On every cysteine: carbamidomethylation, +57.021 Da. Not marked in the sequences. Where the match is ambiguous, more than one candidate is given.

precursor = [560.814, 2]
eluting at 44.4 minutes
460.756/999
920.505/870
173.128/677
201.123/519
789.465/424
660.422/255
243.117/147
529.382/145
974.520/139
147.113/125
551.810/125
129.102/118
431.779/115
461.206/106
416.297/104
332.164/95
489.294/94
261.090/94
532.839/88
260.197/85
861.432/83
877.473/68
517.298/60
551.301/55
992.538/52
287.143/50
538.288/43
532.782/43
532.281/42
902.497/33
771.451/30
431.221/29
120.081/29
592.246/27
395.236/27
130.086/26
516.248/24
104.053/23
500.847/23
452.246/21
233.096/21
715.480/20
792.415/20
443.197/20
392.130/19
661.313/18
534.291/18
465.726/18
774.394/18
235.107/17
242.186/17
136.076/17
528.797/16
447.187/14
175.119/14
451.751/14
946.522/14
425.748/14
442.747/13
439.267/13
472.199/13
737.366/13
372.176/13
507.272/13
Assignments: 147.113 [y1 +K]; 260.197 [y2 +L]; 416.297 [y3 +R]; 529.382 [y4 +L]; 660.422 [y5 +M]; 789.465 [y6 +E]; 395.236 [y6^2]; 920.505 [y7 +M]; 460.756 [y7^2]; 517.298 [y8^2 +I]; 201.123 [b2 +SI]; 332.164 [b3 +M]; 461.206 [b4 +E]; 592.246 [b5 +M]; 861.432 [b7 +LR]; 431.221 [b7^2]; 974.520 [b8 +L]; 129.102 [y1-18]; 130.086 [y1-17]; 242.186 [y2-18]; 771.451 [y6-18]; 902.497 [y7-18]; 451.751 [y7-18^2]; 452.246 [y7-17^2]; 443.197 [b4-18]; 173.128 [a2]; 946.522 [a8]; 551.810 [precursor-18^2]; 233.096 [int ME-28]; 261.090 [int ME]; 392.130 [int MEM]; 104.053 [imm. M]
Potential peptides:
#1 SIMEMLRLK	0.99
Molecular formula: C48H89N13O13S2
Stretches of unproven order: none

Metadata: The sample: run type: standard. The fragmentation method was HCD. The peptides are synthetic standards.